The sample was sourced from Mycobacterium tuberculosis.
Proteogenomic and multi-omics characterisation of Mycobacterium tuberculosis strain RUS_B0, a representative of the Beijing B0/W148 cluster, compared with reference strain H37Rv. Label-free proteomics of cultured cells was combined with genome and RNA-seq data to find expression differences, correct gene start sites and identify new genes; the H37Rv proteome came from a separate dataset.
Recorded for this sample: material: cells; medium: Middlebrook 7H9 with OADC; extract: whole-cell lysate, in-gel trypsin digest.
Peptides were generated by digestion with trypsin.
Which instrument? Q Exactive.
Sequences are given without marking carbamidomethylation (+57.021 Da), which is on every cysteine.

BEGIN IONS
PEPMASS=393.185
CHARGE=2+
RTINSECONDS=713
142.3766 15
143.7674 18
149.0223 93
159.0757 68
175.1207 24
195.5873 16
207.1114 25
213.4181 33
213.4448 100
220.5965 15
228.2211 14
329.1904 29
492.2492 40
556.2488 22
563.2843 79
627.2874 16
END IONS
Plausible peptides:
  SAAYAM(+15.99)R | 0.98
PTMs: oxidation on M6
Formula: C32H52N10O11S
Monoisotopic mass: 784.3538 Da
Explained intensity: 26%
Bond coverage: 3 of 6
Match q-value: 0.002
From protein: S-adenosylmethionine synthase (metK, P9WGV1)
Residues: 294-300
Species: Mycobacterium tuberculosis
Identified fragments:
159.0757: b2
329.1904: y3-CH4SO
175.1207: y1
556.2488: y4
627.2874: y5